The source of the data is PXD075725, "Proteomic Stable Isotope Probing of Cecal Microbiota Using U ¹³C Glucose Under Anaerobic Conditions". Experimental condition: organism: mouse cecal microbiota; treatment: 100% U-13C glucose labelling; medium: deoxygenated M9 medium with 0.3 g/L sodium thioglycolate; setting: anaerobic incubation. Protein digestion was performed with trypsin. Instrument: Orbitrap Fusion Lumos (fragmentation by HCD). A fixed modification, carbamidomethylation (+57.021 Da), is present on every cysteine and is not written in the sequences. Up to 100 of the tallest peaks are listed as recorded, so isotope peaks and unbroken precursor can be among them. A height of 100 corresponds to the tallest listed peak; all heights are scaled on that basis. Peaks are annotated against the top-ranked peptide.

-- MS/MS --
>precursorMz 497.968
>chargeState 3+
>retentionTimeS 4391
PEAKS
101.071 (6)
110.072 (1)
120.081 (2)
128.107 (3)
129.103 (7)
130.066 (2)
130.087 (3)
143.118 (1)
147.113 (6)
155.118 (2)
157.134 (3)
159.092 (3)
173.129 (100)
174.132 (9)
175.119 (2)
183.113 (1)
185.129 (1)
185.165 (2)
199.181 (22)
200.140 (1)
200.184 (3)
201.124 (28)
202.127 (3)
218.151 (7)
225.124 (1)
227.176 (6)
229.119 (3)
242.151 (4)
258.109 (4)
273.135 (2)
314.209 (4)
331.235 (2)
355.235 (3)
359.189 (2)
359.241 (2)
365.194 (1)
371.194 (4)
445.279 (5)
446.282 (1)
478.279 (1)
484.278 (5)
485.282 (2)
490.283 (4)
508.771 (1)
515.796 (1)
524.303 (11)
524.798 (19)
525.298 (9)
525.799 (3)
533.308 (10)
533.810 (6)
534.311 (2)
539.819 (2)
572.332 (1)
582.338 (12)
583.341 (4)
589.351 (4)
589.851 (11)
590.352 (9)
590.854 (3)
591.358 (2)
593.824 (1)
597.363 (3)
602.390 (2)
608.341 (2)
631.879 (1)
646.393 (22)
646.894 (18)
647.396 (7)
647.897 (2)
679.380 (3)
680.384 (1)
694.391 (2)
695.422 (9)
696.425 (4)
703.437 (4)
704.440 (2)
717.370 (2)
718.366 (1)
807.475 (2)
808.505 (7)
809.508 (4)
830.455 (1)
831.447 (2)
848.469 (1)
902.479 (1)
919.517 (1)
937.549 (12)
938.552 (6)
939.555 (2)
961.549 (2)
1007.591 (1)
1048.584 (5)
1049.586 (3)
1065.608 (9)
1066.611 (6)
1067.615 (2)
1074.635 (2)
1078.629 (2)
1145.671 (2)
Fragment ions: 101.071: imm Q; 110.072: imm H; 129.103: y1-H2O; 130.087: y1-NH3; 147.113: y1; 157.134: int(IA-CO); 173.129: a2; 174.132: a2 M+1; 183.113: b2-H2O; 185.129: int(IA); 199.181: int(LI-CO); 200.140: y2-H2O; 200.184: int(LI-CO) M+1; 201.124: b2; 202.127: b2 M+1; 218.151: y2; 227.176: int(LI); 242.151: int(IQ); 258.109: int(QE); 314.209: b3; 331.235: y3; 355.235: int(LIQ); 365.194: int(IHN); 371.194: int(IQE); 445.279: y4; 446.282: y4 M+1; 478.279: int(LIHN); 484.278: int(LIQE); 485.282: int(LIQE) M+1; 524.303: y9-H2O²⁺; 524.798: y9-NH3²⁺; 525.298: y9-NH3²⁺ M+1; 525.799: y9-NH3²⁺ M+2; 533.308: y9²⁺; 533.810: y9²⁺ M+1; 534.311: y9²⁺ M+2; 572.332: b10-H2O²⁺; 582.338: y5; 583.341: y5 M+1; 589.851: y10²⁺; 590.352: y10²⁺ M+1; 590.854: y10²⁺ M+2; 591.358: y10²⁺ M+3; 646.393: y11²⁺; 646.894: y11²⁺ M+1; 647.396: y11²⁺ M+2; 647.897: y11²⁺ M+3; 695.422: y6; 696.425: y6 M+1; 808.505: y7; 809.508: y7 M+1; 937.549: y8; 938.552: y8 M+1; 939.555: y8 M+2; 1048.584: y9-NH3; 1049.586: y9-NH3 M+1; 1065.608: y9; 1066.611: y9 M+1; 1067.615: y9 M+2
What it could be: {"TVLIQELIHNIAK": "99%"}
Mods: none; Molecular formula: C68H118N18O19; Calculated mass: 1490.8821 Da; Intensity explained: 85%; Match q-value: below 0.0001; Stretches of unproven order: T1-V2